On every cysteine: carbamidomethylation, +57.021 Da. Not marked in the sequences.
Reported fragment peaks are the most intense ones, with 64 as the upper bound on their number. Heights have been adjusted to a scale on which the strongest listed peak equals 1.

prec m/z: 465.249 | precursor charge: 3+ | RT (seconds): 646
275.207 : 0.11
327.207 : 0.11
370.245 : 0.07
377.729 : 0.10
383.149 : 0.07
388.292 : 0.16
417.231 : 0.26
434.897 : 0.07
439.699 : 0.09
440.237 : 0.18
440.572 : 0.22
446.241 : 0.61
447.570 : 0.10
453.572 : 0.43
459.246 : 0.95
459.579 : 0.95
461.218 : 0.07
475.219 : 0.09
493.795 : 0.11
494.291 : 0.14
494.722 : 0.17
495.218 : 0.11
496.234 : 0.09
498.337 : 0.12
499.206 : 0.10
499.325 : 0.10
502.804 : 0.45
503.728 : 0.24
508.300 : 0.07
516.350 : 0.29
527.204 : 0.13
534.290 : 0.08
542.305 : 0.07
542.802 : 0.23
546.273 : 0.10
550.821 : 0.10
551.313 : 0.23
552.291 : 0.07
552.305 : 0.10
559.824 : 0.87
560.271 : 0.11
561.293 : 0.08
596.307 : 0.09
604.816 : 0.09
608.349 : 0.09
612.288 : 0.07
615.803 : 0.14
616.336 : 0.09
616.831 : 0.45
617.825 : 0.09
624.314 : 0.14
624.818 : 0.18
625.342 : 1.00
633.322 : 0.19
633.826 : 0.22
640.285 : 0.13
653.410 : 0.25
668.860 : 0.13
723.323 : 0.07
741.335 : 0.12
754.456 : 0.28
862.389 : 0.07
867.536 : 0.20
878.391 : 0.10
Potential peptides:
#1 GSMNHLTHQLKK (99%)
PTMs: none | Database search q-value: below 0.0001 | Measured neutral mass: 1392.725 Da
Peak identities: 275.207 (y2); 388.292 (y3); 516.350 (y4); 653.410 (y5); 327.207 (y5^2); 754.456 (y6); 377.729 (y6^2); 867.536 (y7); 502.804 (y8^2); 559.824 (y9^2); 625.342 (y10^2); 417.231 (y10^3); 668.860 (y11^2); 446.241 (y11^3); 527.204 (b5); 640.285 (b6); 741.335 (b7); 878.391 (b8); 439.699 (b8^2); 503.728 (b9^2); 560.271 (b10^2); 624.314 (b11^2); 498.337 (y4-18); 499.325 (y4-17); 493.795 (y8-18^2); 494.291 (y8-17^2); 550.821 (y9-18^2); 551.313 (y9-17^2); 616.336 (y10-18^2); 616.831 (y10-17^2); 723.323 (b7-18); 494.722 (b9-18^2); 495.218 (b9-17^2); 615.803 (b11-17^2); 499.206 (a5); 612.288 (a6); 459.246 (precursor-18^3); 459.579 (precursor-17^3); 370.245 (int. QLK); 383.149 (int. MNH); 496.234 (int. MNHL); 624.818 (b11^2+i)

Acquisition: organism=Flavobacterium sp. F52. Conditions of this sample: strain: DSM2064 (UW101); material: whole cells; medium: minimal A medium with xyloglucan. The proteins had been digested by trypsin. The measurements were made on Orbitrap Fusion.